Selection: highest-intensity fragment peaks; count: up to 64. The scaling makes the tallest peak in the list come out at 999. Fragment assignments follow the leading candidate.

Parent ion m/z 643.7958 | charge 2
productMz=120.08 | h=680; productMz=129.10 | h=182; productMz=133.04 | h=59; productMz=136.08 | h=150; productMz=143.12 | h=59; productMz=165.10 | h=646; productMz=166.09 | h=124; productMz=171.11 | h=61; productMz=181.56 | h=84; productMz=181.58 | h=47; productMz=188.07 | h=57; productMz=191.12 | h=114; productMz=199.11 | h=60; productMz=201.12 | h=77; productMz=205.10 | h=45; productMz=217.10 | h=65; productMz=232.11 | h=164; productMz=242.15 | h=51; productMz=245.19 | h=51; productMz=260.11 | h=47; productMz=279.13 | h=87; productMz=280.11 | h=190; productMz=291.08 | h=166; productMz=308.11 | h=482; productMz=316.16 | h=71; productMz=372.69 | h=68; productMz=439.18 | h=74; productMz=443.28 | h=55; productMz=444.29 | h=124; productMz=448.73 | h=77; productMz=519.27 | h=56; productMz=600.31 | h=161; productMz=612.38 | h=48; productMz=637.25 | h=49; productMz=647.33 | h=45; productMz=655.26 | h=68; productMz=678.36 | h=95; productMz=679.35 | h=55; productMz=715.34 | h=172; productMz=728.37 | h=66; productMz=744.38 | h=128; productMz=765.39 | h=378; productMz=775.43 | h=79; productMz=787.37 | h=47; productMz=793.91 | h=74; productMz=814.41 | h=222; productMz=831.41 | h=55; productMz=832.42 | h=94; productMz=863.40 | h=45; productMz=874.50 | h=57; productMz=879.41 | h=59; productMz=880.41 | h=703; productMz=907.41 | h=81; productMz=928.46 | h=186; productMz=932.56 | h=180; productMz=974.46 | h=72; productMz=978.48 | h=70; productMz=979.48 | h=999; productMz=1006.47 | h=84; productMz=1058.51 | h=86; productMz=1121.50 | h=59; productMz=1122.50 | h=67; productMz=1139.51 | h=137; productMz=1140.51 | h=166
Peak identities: 166.09 is y1 +F | 678.36 is y6 | 765.39 is y7 +S | 880.41 is y8 +D | 979.48 is y9 +V | 1139.51 is y10 +C[+57.0215] | 308.11 is b2 +FC[+57.0215] | 907.41 is b8 | 1006.47 is b9 +V | 1121.50 is b10 +D | 1122.50 is y10-NH3 | 280.11 is a2 | 879.41 is a8 | 978.48 is a9 | 143.12 is AV-CO internal | 171.11 is AV internal | 232.11 is C[+57.0215]V-CO internal | 260.11 is C[+57.0215]V internal | 120.08 is imm(F) | 133.04 is imm(C(cam)) | 1140.51 is y10 M+1
Likeliest peptide: FC[+57.0215]VDSARAVDF, probability 0.99
Chemical formula: C56H83N15O18S | Calculated monoisotopic mass: 1285.5761 Da | Error: +0.7 ppm | Bonds covered: 8 of 10 | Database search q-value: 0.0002 | Taxon: Homo sapiens | Neutral mass: 1285.577 Da | Residues whose order the peaks leave open: A6-A8

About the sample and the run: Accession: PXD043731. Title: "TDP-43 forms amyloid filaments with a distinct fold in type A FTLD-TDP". Sample: Homo sapiens. The peptides result from digestion with chymotrypsin. Spectra were recorded on Orbitrap Eclipse using HCD fragmentation.